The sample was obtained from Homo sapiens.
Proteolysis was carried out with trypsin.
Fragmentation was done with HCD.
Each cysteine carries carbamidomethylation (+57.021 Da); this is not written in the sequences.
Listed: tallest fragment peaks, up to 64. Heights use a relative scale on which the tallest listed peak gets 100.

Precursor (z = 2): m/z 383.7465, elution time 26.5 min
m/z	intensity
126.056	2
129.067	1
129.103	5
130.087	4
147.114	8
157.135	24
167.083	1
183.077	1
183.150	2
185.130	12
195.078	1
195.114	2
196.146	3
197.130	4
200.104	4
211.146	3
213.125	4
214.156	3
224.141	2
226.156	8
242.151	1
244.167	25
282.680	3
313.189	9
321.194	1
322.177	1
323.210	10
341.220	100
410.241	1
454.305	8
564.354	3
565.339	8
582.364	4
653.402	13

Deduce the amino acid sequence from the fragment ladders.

Precursor m/z = 383.7465, charge = 2+, neutral mass = 765.478 Da.

y ions, from the C-terminus, starting at water plus a proton (19.018):
y1 147.114: +128.096 = K
y2 244.167: +97.053 = P
y3 341.220: +97.053 = P
y4 454.305: +113.085 = L/I
y5 582.364: +128.059 = Q
y6 653.402: +71.038 = A
How far from the last y ion to MH+? 113.08 = L/I

Beginning at a proton (1.007), read the b ions from the N-terminus:
b2 185.130: +184.123 = a gap that may be A + L/I (this step gives no order)
b3 313.189: +128.059 = Q

The match is LAQIPPK (calculated mass 765.475 Da). Telling L from I takes more than these masses.

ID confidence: confident, 99%
Labelled peaks: y3 341.220; y2 244.167; a2 157.135; y6 653.402; b2 185.130; y3-H2O 323.210; b3 313.189; y2-H2O 226.156; y5-NH3 565.339; y4 454.305; y1 147.114; y1-H2O 129.103; int AQ 200.104; y5 582.364; y1-NH3 130.087; int IP 211.146; int QI-CO 214.156; int PP 195.114; int IP-CO 183.150; int QI 242.151; int AQIP 410.241